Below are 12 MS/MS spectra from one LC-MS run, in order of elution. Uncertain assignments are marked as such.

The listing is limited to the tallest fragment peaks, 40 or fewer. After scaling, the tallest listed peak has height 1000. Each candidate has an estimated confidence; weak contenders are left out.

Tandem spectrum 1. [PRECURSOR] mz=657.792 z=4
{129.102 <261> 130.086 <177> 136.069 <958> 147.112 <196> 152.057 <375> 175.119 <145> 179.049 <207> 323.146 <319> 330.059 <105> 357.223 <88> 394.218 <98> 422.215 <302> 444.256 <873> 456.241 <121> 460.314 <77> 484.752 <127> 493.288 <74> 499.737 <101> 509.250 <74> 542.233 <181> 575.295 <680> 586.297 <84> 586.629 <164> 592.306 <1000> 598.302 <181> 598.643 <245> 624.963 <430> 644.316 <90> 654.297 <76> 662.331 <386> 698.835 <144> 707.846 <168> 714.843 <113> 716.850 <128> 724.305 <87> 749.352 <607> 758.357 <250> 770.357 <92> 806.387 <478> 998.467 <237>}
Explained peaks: [(175.119, "y1 +R"), (542.233, "y4 +SLS[Phospho]"), (323.146, "b3 +ANH"), (422.215, "b4 +V"), (509.250, "b5 +S"), (716.850, "b13++"), (357.223, "y3-H3PO4"), (444.256, "y4-H3PO4"), (575.295, "y5-H3PO4"), (662.331, "y6-H3PO4"), (806.387, "y8-H3PO4"), (654.297, "b6-H2O"), (707.846, "b13-H2O++"), (394.218, "a4")]
Ranked matches:
#1 ANHVSYKPTMTTTYEGSSMSLS[Phospho]R (medium)
#2 ANHVSYKPTMTTTYEGSSMS[Phospho]LSR (very low)
The fragments leave the site open.

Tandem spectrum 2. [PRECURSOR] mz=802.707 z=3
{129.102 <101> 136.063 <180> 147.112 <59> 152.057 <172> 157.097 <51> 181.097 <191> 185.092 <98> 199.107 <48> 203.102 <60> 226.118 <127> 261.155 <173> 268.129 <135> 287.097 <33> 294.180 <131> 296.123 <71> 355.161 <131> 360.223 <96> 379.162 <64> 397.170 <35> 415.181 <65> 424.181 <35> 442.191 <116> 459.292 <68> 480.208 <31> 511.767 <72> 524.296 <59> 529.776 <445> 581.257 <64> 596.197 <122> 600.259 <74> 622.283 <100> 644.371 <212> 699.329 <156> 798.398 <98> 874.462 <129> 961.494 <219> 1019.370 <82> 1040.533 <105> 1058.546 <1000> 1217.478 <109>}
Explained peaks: [(147.112, "y1 +K"), (261.155, "y2 +N"), (360.223, "y3 +V"), (459.292, "y4 +V"), (294.180, "y5++ +Q"), (644.371, "y6 +G"), (874.462, "y8 +TE"), (961.494, "y9 +S"), (1058.546, "y10 +P"), (529.776, "y10++"), (203.102, "b2 +TT"), (596.197, "b5 +S[Phospho]PE"), (129.102, "y1-H2O"), (1040.533, "y10-H2O"), (185.092, "b2-H2O"), (1019.370, "b9-H2O"), (1217.478, "b11-H2O"), (181.097, "PT-H2O internal"), (199.107, "PT internal"), (226.118, "PQ internal"), (355.161, "EPQ internal"), (415.181, "ESPT internal"), (442.191, "PQES internal"), (581.257, "PEPQE internal"), (600.259, "PSTEGQ internal")]
Ranked matches:
#1 TTS[Phospho]PEPQESPTLPSTEGQVVNK (low)
#2 TTSPEPQES[Phospho]PTLPSTEGQVVNK (very low)
#3 TT[Phospho]SPEPQESPTLPSTEGQVVNK (very low)
The fragments leave the site open.

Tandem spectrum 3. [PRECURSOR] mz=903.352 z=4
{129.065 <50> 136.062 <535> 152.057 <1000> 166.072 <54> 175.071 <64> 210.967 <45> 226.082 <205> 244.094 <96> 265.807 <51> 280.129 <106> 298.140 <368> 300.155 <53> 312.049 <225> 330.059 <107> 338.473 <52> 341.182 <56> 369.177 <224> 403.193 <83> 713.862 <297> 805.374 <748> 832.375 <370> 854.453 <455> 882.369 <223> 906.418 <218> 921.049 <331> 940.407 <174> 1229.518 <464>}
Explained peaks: [(805.374, "y8"), (403.193, "y8++"), (906.418, "y9 +T"), (1229.518, "y11 +C[Carbamidomethyl]Y"), (832.375, "y15++"), (940.407, "y17++ +SE"), (175.071, "b2 +SS"), (244.094, "b3-H3PO4"), (300.155, "LDA internal")]
Ranked matches:
#1 SSS[Phospho]LDALDADS[Phospho]EGEGHSEPSHIC[Carbamidomethyl]YTPGSQSSSR (very low)
#2 SS[Phospho]SLDALDADS[Phospho]EGEGHSEPSHIC[Carbamidomethyl]YTPGSQSSSR (very low)
#3 S[Phospho]SSLDALDADS[Phospho]EGEGHSEPSHIC[Carbamidomethyl]YTPGSQSSSR (very low)
The fragments leave the site open.

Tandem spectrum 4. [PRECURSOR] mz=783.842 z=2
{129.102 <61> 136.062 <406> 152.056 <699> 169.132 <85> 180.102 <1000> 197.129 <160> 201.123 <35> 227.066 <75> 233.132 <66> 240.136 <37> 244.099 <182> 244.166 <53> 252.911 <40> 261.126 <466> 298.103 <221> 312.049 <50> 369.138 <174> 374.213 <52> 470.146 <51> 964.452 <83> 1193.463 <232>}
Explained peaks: [(244.166, "y2 +PK"), (1193.463, "y10"), (261.126, "b2 +LM[Oxidation]"), (374.213, "b3 +L"), (129.102, "y1-H2O"), (197.129, "b2-CH4SO"), (233.132, "a2")]
Ranked matches:
#1 LM[Oxidation]LSTSEYSQS[Phospho]PK (low)
#2 LM[Oxidation]LSTSEYS[Phospho]QSPK (very low)
#3 LM[Oxidation]LSTSEY[Phospho]SQSPK (very low)
#4 LM[Oxidation]LSTS[Phospho]EYSQSPK (very low)
The fragments leave the site open.

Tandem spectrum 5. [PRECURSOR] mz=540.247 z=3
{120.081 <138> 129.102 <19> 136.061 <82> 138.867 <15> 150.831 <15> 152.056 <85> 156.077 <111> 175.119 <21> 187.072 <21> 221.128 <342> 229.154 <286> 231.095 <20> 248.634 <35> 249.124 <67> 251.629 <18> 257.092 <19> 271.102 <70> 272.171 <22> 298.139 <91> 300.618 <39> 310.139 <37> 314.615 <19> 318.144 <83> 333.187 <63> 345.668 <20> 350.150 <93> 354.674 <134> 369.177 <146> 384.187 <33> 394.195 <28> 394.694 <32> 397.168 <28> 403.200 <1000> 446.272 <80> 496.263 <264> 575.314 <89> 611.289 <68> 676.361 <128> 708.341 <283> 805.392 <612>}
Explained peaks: [(175.119, "y1 +R"), (272.171, "y2 +P"), (496.263, "y4 +HS"), (248.634, "y4++"), (611.289, "y5 +D"), (708.341, "y6 +P"), (354.674, "y6++"), (805.392, "y7 +P"), (403.200, "y7++"), (249.124, "b2 +TF"), (345.668, "y6-H2O++"), (394.195, "y7-H2O++"), (318.144, "b3-H3PO4"), (221.128, "a2"), (187.072, "DA internal"), (310.139, "PPD internal"), (120.081, "Imm-F")]
Ranked matches:
#1 TFS[Phospho]LDAVPPDHSPR (fairly high)

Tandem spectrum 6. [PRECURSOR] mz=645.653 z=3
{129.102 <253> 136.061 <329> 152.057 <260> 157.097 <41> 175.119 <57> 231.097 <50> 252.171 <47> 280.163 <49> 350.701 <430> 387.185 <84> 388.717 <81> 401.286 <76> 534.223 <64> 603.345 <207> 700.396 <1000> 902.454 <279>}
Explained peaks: [(175.119, "y1 +R"), (401.286, "y3 +II"), (603.345, "y5 +SD"), (700.396, "y6 +P"), (350.701, "y6++"), (902.454, "y8 +SD"), (231.097, "TE internal")]
Ranked matches:
#1 IKTEPSS[Phospho]PLSDPSDIIR (low)
#2 IKTEPS[Phospho]SPLSDPSDIIR (very low)
#3 IKT[Phospho]EPSSPLSDPSDIIR (very low)
The fragments leave the site open.

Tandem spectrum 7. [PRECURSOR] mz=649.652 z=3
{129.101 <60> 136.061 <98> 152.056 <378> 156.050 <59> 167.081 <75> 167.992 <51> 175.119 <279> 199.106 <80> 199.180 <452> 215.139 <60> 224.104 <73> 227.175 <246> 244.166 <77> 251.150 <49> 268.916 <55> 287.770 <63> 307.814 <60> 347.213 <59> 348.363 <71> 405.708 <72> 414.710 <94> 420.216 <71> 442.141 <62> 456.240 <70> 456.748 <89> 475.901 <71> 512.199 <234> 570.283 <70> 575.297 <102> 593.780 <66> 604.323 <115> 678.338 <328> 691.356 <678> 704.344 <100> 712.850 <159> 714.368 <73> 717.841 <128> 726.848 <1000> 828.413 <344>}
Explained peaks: [(175.119, "y1 +R"), (604.323, "y5"), (691.356, "y6 +S"), (828.413, "y7 +H"), (414.710, "y7++"), (678.338, "y12++"), (227.175, "b2 +LL"), (405.708, "y7-H2O++"), (570.283, "y10-H2O++"), (712.850, "y13-H3PO4++"), (199.180, "a2"), (199.106, "TP internal"), (215.139, "LT internal"), (251.150, "LH internal")]
Ranked matches:
#1 LLTPS[Phospho]PTTDLHSGLQMR (fairly high)

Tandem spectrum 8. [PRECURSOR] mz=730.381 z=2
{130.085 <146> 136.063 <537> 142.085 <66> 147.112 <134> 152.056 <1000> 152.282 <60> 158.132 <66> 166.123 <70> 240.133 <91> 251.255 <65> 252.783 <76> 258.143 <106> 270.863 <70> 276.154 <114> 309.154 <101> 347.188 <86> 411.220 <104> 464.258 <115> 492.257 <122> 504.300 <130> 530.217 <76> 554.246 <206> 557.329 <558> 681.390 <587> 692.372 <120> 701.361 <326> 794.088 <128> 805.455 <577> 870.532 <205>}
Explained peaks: [(147.112, "y1 +K"), (276.154, "y2 +E"), (347.188, "y3 +A"), (557.329, "y5 +PL"), (870.532, "y8 +SLL"), (504.300, "y9++ +H"), (130.085, "y1-NH3"), (258.143, "y2-H2O"), (492.257, "b5-H3PO4"), (692.372, "b7-H3PO4"), (805.455, "b8-H3PO4"), (681.390, "prec-H3PO4++"), (411.220, "PLAE internal")]
Ranked matches:
#1 S[Phospho]LTAHSLLPLAEK (medium)
#2 SLT[Phospho]AHSLLPLAEK (very low)
The fragments leave the site open.

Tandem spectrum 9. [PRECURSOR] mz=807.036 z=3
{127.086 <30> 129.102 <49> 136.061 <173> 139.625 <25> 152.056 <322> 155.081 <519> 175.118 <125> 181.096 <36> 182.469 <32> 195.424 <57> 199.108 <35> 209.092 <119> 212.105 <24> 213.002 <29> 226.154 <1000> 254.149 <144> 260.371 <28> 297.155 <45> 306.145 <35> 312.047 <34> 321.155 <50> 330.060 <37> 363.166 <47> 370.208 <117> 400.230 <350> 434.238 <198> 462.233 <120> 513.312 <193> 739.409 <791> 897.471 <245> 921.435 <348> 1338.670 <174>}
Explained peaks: [(175.118, "y1 +R"), (400.230, "y3 +PQ"), (513.312, "y4 +L"), (739.409, "y6 +PE"), (370.208, "y6++"), (897.471, "y8 +SA"), (1338.670, "y12"), (209.092, "b2 +[Gln->pyro-Glu]-QP"), (306.145, "b3 +P"), (363.166, "b4 +G"), (462.233, "b5 +V"), (181.096, "a2"), (434.238, "a5"), (127.086, "PG-CO internal"), (155.081, "PG internal"), (199.108, "PT internal"), (254.149, "PGV internal")]
Ranked matches:
#1 [Gln->pyro-Glu]-QPPGVPNGPSS[Phospho]PTNESAPELPQR (medium)
#2 [Gln->pyro-Glu]-QPPGVPNGPS[Phospho]SPTNESAPELPQR (very low)
The fragments leave the site open.

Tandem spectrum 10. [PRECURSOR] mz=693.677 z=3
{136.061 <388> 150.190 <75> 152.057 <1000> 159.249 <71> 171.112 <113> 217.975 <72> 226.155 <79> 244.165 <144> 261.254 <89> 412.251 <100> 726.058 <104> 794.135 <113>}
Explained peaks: [(244.165, "y2 +PK"), (412.251, "y4 +PA"), (171.112, "b2 +GL"), (226.155, "y2-H2O")]
Ranked matches:
#1 GLLPGGTQVLDGTSGFS[Phospho]PAPK (low)
#2 GLLPGGTQVLDGTS[Phospho]GFSPAPK (very low)
The fragments leave the site open.

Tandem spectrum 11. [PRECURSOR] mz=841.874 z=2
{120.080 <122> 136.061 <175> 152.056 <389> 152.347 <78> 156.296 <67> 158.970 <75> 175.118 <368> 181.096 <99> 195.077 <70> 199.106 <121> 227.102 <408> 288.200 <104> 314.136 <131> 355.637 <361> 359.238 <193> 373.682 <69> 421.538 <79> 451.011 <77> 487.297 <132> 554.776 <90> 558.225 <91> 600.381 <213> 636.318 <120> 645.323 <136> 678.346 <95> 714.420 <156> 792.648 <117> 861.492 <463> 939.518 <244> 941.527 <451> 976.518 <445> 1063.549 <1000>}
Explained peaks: [(175.118, "y1 +R"), (288.200, "y2 +L"), (359.238, "y3 +A"), (487.297, "y4 +Q"), (600.381, "y5 +L"), (714.420, "y6 +N"), (861.492, "y7 +F"), (976.518, "y8 +D"), (1063.549, "y9 +S"), (645.323, "y11++ +PE"), (636.318, "y11-H2O++"), (195.077, "b2-H2O"), (199.106, "PE-CO internal"), (227.102, "PE internal"), (314.136, "PES internal"), (120.080, "Imm-F")]
Ranked matches:
#1 [Gln->pyro-Glu]-QTT[Phospho]PESDFNLQALR (medium)
#2 [Gln->pyro-Glu]-QT[Phospho]TPESDFNLQALR (very low)
The fragments leave the site open.

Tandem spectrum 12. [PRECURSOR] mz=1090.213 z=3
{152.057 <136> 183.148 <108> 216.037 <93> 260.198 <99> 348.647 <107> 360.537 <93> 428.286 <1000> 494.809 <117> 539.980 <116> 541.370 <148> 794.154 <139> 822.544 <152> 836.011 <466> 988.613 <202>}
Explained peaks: [(260.198, "y2 +IK"), (428.286, "y4 +PA"), (541.370, "y5 +I"), (822.544, "y8 +PLA"), (988.613, "y10-H3PO4"), (494.809, "y10-H3PO4++")]
Ranked matches:
#1 SEAEDLAEPLSSTEGVAPLSQAPS[Phospho]PLAIPAIK (low)

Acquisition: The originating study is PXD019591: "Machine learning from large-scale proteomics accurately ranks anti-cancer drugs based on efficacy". The sample is from Homo sapiens. Conditions of this sample: material: cancer cell line. Enzyme used for proteolysis: trypsin. Tandem mass spectra were obtained on Q Exactive Plus.